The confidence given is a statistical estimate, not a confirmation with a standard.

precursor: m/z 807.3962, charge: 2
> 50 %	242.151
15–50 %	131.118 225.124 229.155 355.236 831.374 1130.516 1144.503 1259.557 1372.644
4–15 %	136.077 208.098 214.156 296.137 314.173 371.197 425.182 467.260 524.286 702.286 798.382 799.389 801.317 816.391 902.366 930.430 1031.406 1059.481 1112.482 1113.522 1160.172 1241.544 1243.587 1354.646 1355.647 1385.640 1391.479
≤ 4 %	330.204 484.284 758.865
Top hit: LQLEAENYEGHTPL, high
Mods: none
Chemical formula: C71H108N18O25
Theoretical neutral mass: 1612.7733 Da
Error: +2.8 ppm
Matched intensity: 72%
Protein match: NF-kappa-B inhibitor beta (NFKBIB, Q15653)
Location: 198-211
Observed mass: 1612.778 Da
Residues whose order the peaks leave open: L1-Q2, Y8-E9, P13-L14
Peaks accounted for:
242.151	b2
229.155	y2
1372.644	y12
225.124	b2-NH3
1259.557	y11
1130.516	y10
355.236	b3
1241.544	y11-H2O
1059.481	y9
1355.647	y12-H2O isotope
1354.646	y12-H2O
214.156	a2
296.137	internal-GHT
425.182	internal-EGHT
930.430	y8
524.286	y5
816.391	y7
1385.640	b12
314.173	internal-LEA
371.197	internal-QLE
136.077	imm(Y)
467.260	y4
484.284	b4
330.204	y3

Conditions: Material from Homo sapiens was analysed. Fragmentation: HCD.